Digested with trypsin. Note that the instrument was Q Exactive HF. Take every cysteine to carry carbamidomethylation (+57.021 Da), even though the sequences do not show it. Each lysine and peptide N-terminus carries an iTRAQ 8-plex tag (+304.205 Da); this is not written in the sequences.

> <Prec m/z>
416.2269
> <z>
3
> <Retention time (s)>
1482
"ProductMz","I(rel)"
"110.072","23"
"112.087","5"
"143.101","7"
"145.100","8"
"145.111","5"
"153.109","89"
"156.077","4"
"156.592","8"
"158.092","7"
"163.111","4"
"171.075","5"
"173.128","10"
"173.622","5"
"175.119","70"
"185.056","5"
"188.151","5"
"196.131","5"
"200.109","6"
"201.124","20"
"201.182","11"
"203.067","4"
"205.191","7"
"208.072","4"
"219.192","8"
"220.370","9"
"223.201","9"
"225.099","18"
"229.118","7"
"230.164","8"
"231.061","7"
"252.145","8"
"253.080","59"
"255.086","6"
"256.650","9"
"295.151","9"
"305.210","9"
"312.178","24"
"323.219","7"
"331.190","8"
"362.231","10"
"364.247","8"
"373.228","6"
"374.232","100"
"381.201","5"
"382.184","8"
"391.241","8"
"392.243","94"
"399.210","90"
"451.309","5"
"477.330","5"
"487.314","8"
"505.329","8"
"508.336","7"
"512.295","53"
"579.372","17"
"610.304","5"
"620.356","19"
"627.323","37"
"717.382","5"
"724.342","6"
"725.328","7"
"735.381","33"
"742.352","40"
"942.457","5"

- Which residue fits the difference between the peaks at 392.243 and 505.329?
  The interval measures 113.086 and matches leucine or isoleucine (L/I), residue mass 113.084.

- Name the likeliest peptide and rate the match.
  SIDDLSHR, secure

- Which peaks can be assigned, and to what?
  175.119 [y(1)] | 312.178 [y(2)] | 156.592 [y(2)++] | 399.210 [y(3)] | 200.109 [y(3)++] | 512.295 [y(4)] | 256.650 [y(4)++] | 627.323 [y(5)] | 742.352 [y(6)] | 392.243 [b(1)] | 505.329 [b(2)] | 620.356 [b(3)] | 735.381 [b(4)] | 158.092 [y(1)-NH3] | 295.151 [y(2)-NH3] | 381.201 [y(3)-H2O] | 382.184 [y(3)-NH3] | 724.342 [y(6)-H2O] | 725.328 [y(6)-NH3] | 487.314 [b(2)-H2O] | 364.247 [a(1)] | 477.330 [a(2)] | 173.128 [int. LS-CO] | 201.124 [int. LS] | 203.067 [int. DD-CO] | 225.099 [int. SH] | 229.118 [int. ID] | 231.061 [int. DD] | 110.072 [immonium H] | 112.087 [immonium R-NH3]

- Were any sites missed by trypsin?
  It has none.

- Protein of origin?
  Hemolymph clottable protein (A8DR94), residues 383 to 390 (not unique: other genes encoding it, 1).